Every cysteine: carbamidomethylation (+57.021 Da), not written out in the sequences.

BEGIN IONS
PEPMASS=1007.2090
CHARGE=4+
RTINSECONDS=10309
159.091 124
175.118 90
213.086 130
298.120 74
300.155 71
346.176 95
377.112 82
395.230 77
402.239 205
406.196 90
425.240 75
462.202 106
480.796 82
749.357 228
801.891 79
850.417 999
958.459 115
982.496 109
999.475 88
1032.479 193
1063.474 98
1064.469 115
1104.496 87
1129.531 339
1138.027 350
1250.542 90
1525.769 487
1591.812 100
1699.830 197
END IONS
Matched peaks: y1 +R at 175.118 | y5 at 749.357 | y9 at 1063.474 | y14²⁺ at 801.891 | y15 +P at 1699.830 | y15²⁺ at 850.417 | y17²⁺ +SE at 958.459 | y20²⁺ +PDF at 1138.027 | b3-H2O at 346.176 | int PD at 213.086 | int LEG at 300.155 | int PPLS at 395.230 | W immonium at 159.091 | y9 isotope at 1064.469
Match: VTYEPNSFNQWQEQPDFSEPPLSLEGAADHWNHR 60%
Measured neutral mass: 4024.807 Da

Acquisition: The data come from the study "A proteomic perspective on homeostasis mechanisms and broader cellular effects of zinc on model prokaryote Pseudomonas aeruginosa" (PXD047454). The sample analysed here came from Pseudomonas aeruginosa PAO1. Experimental condition: material: cells; medium: M9 minimal medium; time: 16 h (mid-log phase). Digestion of the proteins employed trypsin. MS/MS acquired on Q Exactive.